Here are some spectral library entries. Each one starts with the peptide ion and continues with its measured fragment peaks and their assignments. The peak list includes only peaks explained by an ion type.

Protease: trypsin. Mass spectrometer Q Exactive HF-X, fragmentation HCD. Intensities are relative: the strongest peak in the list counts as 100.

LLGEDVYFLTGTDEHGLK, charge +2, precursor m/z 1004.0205
110.073: 8% H immonium
129.104: 11% y1-H2O
136.077: 13% Y immonium
147.115: 16% y1
187.074: 10% internal GE
199.183: 68% a2
227.178: 45% b2
284.201: 17% b3
300.160: 13% internal LGE
302.102: 29% internal GED
317.223: 24% y3
378.170: 12% internal DVY
401.171: 20% internal GEDV
413.246: 12% b4
415.187: 28% internal LGED
454.282: 31% y4
510.262: 17% b5-H2O
528.273: 28% b5
583.328: 27% y5
599.349: 22% a6
609.331: 12% b6-H2O
627.342: 26% b6
790.408: 13% b7
799.407: 13% y7
838.419: 9% y8-H2O
856.426: 75% y8
890.934: 13% y16 2+
891.438: 17% y16 2+ iso1
937.479: 12% b8
939.456: 8% y9-H2O
957.476: 100% y9
1052.550: 10% y10-H2O
1070.561: 81% y10
1199.613: 9% y11-H2O
1217.631: 95% y11
1362.677: 10% y12-H2O
1380.697: 94% y12
1479.762: 15% y13
1594.791: 16% y14
Posterior probability: 99%

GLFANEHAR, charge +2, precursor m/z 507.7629
110.073: 15% H immonium
120.083: 100% F immonium
143.120: 58% a2
171.115: 20% b2
175.121: 14% y1
246.159: 12% y2
313.658: 10% y5 2+
318.186: 16% b3
349.178: 17% y6 2+
383.221: 21% y3
422.712: 46% y7 2+
512.263: 14% y4
626.308: 49% y5
697.346: 71% y6
844.416: 53% y7
Posterior probability: 90%